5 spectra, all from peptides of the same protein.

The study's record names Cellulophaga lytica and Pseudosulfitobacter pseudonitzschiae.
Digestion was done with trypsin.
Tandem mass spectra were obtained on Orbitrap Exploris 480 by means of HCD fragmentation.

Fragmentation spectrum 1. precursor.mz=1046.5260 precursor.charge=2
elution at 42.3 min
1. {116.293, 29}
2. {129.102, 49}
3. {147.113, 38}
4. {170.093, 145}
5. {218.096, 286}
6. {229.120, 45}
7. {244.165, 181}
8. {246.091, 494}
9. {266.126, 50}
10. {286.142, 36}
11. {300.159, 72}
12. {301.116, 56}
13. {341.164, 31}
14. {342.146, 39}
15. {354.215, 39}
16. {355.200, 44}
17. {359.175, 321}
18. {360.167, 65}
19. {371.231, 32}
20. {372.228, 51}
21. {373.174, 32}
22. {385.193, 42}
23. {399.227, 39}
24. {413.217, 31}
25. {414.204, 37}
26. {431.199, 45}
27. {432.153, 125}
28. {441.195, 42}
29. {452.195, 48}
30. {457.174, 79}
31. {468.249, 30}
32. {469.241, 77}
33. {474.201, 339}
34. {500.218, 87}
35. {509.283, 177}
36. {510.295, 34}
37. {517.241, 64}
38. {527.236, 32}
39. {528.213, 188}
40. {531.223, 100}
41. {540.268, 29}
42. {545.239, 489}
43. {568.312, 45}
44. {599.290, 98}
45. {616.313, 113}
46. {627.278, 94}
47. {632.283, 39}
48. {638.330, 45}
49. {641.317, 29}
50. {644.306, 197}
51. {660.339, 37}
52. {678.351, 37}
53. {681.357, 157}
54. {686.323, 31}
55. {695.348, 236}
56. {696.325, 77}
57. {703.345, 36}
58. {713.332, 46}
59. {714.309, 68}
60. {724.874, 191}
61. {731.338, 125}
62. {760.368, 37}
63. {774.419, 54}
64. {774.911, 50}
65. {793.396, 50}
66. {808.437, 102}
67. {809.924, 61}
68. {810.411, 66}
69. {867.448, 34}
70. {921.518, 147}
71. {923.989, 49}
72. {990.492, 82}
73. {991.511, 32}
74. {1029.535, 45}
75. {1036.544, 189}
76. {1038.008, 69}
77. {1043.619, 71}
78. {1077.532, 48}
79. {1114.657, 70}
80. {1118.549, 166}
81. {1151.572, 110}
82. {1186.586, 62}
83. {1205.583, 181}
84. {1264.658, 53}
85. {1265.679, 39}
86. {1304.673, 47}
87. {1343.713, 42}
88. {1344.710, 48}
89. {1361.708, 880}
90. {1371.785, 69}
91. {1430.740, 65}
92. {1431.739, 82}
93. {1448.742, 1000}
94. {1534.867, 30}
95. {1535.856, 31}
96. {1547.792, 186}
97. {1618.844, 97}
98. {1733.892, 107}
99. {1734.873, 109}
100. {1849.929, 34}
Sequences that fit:
1. NMLDAVSPLDDLLGEHQPK - firm
Marked peaks: 129.102 y1-H2O+ | 147.113 y1+ | 218.096 a2+ | 229.120 internal LD | 244.165 y2+ | 246.091 b2+ | 266.126 internal HQ | 286.142 internal DAV | 341.164 b3-H2O+ | 342.146 b3-NH3+ | 354.215 y3-H2O+ | 355.200 y3-NH3+ | 359.175 b3+ | 372.228 y3+ | 373.174 internal DAVS | 399.227 internal LDAV | 431.199 internal MLDA | 441.195 internal PLDD | 457.174 b4-NH3+ | 474.201 b4+ | 509.283 y4+ | 517.241 a5+ | 527.236 b5-H2O+ | 528.213 b5-NH3+ | 545.239 b5+ | 616.313 a6+ | 627.278 b6-NH3+ | 638.330 y5+ | 644.306 b6+ | 681.357 y12++ | 695.348 y6+ | 703.345 a7+ | 713.332 b7-H2O+ | 714.309 b7-NH3+ | 724.874 y13++ | 731.338 b7+ | 808.437 y7+ | 809.924 y15++ | 867.448 y16++ | 921.518 y8+ | 923.989 y17++ | 1036.544 y9+ | 1038.008 parent-NH3++ | 1151.572 y10+ | 1264.658 y11+ | 1343.713 y12-H2O+ | 1344.710 y12-H2O+ 13C | 1361.708 y12+ | 1430.740 y13-H2O+ | 1431.739 y13-H2O+ 13C | 1448.742 y13+ | 1547.792 y14+ | 1618.844 y15+ | 1733.892 y16+

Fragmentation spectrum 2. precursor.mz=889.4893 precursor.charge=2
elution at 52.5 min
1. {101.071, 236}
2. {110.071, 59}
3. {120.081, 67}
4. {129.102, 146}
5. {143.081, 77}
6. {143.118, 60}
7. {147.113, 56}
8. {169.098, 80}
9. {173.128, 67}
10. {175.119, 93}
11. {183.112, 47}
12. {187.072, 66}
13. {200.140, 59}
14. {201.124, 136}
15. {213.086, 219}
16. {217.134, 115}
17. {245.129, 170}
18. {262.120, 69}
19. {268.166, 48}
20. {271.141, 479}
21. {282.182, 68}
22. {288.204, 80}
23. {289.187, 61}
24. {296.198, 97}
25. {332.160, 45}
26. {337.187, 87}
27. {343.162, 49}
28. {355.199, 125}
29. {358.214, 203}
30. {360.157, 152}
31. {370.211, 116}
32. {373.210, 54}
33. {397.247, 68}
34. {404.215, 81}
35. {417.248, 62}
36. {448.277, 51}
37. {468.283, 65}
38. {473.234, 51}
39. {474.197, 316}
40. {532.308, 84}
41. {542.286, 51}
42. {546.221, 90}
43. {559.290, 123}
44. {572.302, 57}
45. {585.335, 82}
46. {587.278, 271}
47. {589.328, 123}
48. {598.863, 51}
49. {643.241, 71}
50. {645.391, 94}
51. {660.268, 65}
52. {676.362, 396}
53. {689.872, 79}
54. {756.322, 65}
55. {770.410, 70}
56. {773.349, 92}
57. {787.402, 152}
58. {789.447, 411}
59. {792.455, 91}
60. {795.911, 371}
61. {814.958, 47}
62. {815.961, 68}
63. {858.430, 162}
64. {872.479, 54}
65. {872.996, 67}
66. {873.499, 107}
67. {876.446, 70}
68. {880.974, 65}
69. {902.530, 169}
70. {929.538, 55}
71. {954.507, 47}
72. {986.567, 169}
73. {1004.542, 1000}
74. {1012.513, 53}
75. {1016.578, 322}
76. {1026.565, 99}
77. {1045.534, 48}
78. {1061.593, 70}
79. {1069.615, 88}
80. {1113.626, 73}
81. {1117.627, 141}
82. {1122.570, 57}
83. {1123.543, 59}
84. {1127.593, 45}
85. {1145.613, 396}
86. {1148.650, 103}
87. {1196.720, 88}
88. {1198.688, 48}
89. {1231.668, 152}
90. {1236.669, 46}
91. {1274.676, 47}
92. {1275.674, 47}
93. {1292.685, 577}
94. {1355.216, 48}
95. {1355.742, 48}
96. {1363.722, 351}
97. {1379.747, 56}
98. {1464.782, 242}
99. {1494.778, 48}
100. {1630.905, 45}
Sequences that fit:
1. LSITAFENLLSTAELR - firm
Marked peaks: 120.081 imm. F | 173.128 a2+ | 175.119 y1+ | 183.112 b2-H2O+ | 201.124 b2+ | 288.204 y2+ | 296.198 b3-H2O+ | 373.210 internal SITA | 397.247 b4-H2O+ | 417.248 y3+ | 468.283 b5-H2O+ | 572.302 y5-NH3+ | 589.328 y5+ | 676.362 y6+ | 789.447 y7+ | 858.430 b8-H2O+ | 876.446 b8+ | 880.974 parent-NH3++ | 902.530 y8+ | 1016.578 y9+ | 1127.593 y10-H2O+ | 1145.613 y10+ | 1274.676 y11-H2O+ | 1275.674 y11-NH3+ | 1292.685 y11+ | 1363.722 y12+ | 1464.782 y13+
Probable co-eluting peptide: AAQVPFIVDNTVASPALLNPIEHGANLVIHSLTK, charge 4, m/z 888.25; its peaks: 143.081 b2+ | 147.113 y1+ | 271.141 b3+ | 370.211 b4+ | 448.277 y4+ | 585.335 y5+

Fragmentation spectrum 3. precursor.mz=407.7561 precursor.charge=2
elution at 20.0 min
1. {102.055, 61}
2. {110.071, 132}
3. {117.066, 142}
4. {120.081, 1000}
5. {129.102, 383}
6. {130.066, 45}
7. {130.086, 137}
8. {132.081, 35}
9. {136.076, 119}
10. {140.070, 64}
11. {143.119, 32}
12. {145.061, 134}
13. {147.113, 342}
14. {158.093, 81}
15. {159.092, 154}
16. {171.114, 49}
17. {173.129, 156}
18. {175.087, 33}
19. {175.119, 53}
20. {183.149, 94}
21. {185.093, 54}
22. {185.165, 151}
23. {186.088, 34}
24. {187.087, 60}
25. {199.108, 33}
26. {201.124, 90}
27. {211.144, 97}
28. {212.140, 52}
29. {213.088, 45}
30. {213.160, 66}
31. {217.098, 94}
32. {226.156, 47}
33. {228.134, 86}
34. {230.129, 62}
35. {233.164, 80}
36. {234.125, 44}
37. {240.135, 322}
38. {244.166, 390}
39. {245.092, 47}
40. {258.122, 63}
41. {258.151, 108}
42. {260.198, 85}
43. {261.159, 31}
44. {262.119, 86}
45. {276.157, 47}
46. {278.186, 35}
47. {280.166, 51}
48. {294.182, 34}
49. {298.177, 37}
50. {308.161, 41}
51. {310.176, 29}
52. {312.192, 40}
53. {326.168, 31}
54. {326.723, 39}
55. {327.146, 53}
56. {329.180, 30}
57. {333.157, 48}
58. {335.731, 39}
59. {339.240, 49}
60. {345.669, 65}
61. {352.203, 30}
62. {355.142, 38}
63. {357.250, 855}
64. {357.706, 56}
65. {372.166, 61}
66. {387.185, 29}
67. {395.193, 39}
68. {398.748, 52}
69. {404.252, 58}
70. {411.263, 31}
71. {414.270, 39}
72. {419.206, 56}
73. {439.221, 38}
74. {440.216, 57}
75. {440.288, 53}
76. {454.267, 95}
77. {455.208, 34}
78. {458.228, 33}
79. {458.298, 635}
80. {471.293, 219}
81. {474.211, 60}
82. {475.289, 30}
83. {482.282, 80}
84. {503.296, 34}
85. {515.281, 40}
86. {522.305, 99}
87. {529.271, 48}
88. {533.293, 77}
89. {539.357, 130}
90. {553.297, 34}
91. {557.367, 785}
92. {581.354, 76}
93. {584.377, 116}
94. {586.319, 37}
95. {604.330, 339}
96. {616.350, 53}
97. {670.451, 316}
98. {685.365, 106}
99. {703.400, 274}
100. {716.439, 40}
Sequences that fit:
1. GSIVTPLK - firm
Marked peaks: 117.066 a2+ | 129.102 y1-H2O+ | 130.086 y1-NH3+ | 145.061 b2+ | 147.113 y1+ | 240.135 b3-H2O+ | 260.198 y2+ | 280.166 internal VTP-H2O | 294.182 internal TPL-H2O | 298.177 internal VTP | 312.192 internal TPL | 326.723 y6-H2O++ | 335.731 y6++ | 339.240 y3-H2O+ | 357.250 y3+ | 398.748 parent-H2O++ | 411.263 internal IVTP | 440.288 y4-H2O+ | 458.298 y4+ | 539.357 y5-H2O+ | 557.367 y5+ | 670.451 y6+
Probable co-eluting peptide: FNAWVAEKEK, charge 3, m/z 407.88; its peaks: 262.119 b2+ | 276.157 y2+ | 333.157 b3+ | 404.252 y3+ | 533.293 y4+ | 604.330 y5+ | 703.400 y6+

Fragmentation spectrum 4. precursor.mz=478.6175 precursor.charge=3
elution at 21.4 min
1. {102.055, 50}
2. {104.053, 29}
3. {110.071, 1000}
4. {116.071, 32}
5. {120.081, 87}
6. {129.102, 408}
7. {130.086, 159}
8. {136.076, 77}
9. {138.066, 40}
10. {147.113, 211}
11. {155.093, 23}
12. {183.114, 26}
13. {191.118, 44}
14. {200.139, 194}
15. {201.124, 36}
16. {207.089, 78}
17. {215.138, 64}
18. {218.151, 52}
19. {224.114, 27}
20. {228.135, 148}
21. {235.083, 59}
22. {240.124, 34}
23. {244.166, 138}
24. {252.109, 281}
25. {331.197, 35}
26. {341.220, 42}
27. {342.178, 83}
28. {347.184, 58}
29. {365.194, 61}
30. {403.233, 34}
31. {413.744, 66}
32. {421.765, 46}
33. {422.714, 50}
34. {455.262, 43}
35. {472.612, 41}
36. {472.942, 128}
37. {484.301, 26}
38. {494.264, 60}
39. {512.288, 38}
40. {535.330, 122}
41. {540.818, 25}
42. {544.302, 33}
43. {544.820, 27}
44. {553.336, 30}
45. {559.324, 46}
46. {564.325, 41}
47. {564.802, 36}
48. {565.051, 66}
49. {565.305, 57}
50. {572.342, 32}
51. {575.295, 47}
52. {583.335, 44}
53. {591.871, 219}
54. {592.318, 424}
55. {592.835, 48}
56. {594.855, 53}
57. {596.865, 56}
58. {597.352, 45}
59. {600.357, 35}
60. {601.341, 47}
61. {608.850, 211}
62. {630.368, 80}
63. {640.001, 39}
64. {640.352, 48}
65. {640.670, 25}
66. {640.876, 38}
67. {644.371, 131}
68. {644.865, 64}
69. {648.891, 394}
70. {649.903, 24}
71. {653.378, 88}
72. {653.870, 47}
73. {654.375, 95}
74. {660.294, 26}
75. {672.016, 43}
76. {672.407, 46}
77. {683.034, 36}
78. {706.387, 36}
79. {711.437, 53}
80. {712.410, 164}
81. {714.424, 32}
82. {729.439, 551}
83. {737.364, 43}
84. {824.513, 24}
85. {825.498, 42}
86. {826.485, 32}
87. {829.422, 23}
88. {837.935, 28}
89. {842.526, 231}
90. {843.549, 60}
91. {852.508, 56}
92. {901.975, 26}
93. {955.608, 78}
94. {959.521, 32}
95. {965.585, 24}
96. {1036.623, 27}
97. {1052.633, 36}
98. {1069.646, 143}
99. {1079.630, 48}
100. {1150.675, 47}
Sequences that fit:
1. HNINLLGLRGQAK - firm
Marked peaks: 110.071 imm. H | 129.102 y1-H2O+ | 130.086 y1-NH3+ | 147.113 y1+ | 200.139 y2-H2O+ | 201.124 y2-NH3+ | 218.151 y2+ | 224.114 a2+ | 228.135 internal NI | 235.083 b2-NH3+ | 240.124 b4++ | 252.109 b2+ | 341.220 internal INL | 342.178 internal NIN | 347.184 b3-H2O+ | 365.194 b3+ | 403.233 y4+ | 421.765 y8++ | 455.262 internal NINL | 472.612 parent-H2O+++ | 472.942 parent-NH3+++ | 535.330 y10++ | 544.820 b10++ | 564.325 a5+ | 575.295 b5-NH3+ | 591.871 y11++ | 592.318 b5+ | 608.850 b11++ | 644.371 b12++ | 648.891 y12++ | 712.410 y7-NH3+ | 729.439 y7+ | 825.498 y8-NH3+ | 842.526 y8+ | 955.608 y9+ | 1052.633 y10-NH3+ | 1069.646 y10+

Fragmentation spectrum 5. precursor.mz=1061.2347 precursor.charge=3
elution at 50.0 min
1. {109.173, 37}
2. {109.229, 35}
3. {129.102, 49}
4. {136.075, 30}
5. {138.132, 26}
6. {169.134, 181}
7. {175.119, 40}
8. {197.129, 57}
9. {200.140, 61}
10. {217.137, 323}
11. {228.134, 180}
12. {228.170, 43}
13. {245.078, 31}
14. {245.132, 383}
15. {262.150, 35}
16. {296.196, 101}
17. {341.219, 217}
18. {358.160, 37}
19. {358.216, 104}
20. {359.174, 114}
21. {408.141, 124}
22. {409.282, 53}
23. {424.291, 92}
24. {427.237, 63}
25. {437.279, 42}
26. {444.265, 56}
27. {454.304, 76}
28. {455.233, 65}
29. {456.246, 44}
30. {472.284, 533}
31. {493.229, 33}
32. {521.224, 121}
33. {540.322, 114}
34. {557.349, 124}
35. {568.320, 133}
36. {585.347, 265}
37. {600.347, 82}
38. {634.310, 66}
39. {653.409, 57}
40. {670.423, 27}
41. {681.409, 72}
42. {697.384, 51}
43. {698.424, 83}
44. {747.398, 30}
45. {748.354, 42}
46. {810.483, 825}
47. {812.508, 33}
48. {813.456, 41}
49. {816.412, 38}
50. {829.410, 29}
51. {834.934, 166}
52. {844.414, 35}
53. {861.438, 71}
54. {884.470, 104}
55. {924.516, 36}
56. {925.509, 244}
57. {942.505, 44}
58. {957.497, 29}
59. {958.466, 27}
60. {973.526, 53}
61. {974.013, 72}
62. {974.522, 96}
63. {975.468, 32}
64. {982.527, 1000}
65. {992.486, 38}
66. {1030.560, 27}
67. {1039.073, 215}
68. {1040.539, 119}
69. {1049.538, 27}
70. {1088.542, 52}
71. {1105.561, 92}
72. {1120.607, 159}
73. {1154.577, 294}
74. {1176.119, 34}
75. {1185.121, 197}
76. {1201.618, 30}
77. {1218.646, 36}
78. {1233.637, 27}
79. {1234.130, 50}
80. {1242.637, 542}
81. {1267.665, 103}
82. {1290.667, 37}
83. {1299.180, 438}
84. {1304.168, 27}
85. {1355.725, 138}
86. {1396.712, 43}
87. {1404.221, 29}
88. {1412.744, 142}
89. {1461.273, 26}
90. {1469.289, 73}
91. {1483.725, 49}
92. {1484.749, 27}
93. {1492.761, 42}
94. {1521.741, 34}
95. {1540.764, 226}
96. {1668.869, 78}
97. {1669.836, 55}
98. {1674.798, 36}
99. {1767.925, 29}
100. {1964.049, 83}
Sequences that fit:
1. LMLNLLDEYIPVVKGSEINDDPLQPISR - firm
Marked peaks: 136.075 imm. Y | 169.134 internal PV-CO | 175.119 y1+ | 197.129 internal PV | 217.137 a2+ | 228.134 y4-NH3++ | 228.170 internal VK | 245.078 internal DE | 245.132 b2+ | 262.150 y2+ | 296.196 internal PVV | 341.219 internal LNL | 358.160 internal LDE | 358.216 b3+ | 359.174 internal MLN | 408.141 internal DEY | 409.282 internal IPVV | 424.291 internal PVVK | 454.304 internal LNLL | 455.233 b4-NH3+ | 456.246 internal NLLD | 472.284 y4+ | 521.224 internal LDEY | 557.349 a5+ | 568.320 b5-NH3+ | 585.347 b5+ | 600.347 y5+ | 681.409 b6-NH3+ | 698.424 b6+ | 810.483 y7+ | 813.456 b7+ | 834.934 y15++ | 884.470 y16++ | 925.509 y8+ | 942.505 b8+ | 973.526 y18-H2O++ | 974.013 y18-NH3++ | 974.522 y18-NH3++ 13C | 982.527 y18++ | 1030.560 y19-NH3++ | 1039.073 y19++ | 1040.539 y9+ | 1088.542 b9-NH3+ | 1105.561 b9+ | 1120.607 y20++ | 1154.577 y10+ | 1176.119 y21-H2O++ | 1185.121 y21++ | 1201.618 b10-NH3+ | 1218.646 b10+ | 1233.637 y22-H2O++ | 1234.130 y22-NH3++ | 1242.637 y22++ | 1267.665 y11+ | 1290.667 y23-NH3++ | 1299.180 y23++ | 1355.725 b24++ | 1396.712 y12+ | 1404.221 b25++ | 1412.744 y25++ | 1469.289 y26++ | 1483.725 y13+ | 1540.764 y14+ | 1668.869 y15+ | 1767.925 y16+ | 1964.049 y18+

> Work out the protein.
Magnesium chelatase subunit Chll (Celly_2532, F0RIK5, Cellulophaga lytica).

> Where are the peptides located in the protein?
HNINLLGLRGQAK (63-75), LMLNLLDEYIPVVKGSEINDDPLQPISR (81-108), GSIVTPLK (234-241), LSITAFENLLSTAELR (310-325), NMLDAVSPLDDLLGEHQPK (425-443).

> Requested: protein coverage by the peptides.
Covered: 84 of 488 residues = 17%.